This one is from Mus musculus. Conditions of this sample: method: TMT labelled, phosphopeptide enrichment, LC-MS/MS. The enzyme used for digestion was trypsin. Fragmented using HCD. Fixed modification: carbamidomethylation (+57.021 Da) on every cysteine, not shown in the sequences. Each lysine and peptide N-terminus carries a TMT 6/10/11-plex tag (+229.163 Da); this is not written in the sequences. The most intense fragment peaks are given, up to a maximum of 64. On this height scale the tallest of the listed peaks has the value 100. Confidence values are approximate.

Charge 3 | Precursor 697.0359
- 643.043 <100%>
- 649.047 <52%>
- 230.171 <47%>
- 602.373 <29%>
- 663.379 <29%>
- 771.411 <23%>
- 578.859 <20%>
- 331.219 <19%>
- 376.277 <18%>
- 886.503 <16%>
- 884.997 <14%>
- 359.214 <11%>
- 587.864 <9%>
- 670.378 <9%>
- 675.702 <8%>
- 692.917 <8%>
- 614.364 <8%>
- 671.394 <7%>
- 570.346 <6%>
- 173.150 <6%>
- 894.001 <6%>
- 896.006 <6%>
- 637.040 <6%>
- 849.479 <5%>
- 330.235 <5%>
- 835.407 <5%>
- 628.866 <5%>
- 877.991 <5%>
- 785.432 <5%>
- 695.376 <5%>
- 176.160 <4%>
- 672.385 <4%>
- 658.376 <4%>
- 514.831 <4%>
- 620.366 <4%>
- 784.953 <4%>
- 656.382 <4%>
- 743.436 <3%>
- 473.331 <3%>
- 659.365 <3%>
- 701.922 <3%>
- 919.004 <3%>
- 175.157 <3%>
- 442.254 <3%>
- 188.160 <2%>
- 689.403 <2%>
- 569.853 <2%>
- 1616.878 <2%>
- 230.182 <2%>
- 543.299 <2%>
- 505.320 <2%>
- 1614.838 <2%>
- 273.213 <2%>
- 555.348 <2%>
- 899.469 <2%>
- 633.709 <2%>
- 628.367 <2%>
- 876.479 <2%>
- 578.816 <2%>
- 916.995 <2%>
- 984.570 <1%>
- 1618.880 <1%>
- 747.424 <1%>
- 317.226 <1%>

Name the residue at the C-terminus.
Lysine, written K.

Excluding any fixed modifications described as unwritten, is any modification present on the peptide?
Yes. Modification entry: oxidation on M2 and phosphorylation on S8.

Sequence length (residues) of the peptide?
The peptide is 11 residues long.

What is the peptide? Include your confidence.
EM[Oxidation]TLDQKS[Phospho]PEK, probability 0.98

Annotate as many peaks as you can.
230.171 is whole tag, 331.219 is a1, 359.214 is b1, 376.277 is y1, 442.254 is b2-CH4SO, 505.320 is y2, 514.831 is y5-H3PO4^2+, 543.299 is b3-CH4SO, 578.859 is y6-H3PO4^2+, 602.373 is y3, 656.382 is b4-CH4SO, 671.394 is y4-H3PO4, 675.702 is p-CH4SO^3+, 692.917 is y8-H3PO4^2+, 695.376 is b8-H3PO4^2+, 743.436 is y9-H3PO4^2+, 771.411 is b5-CH4SO, 835.407 is b5, 899.469 is b6-CH4SO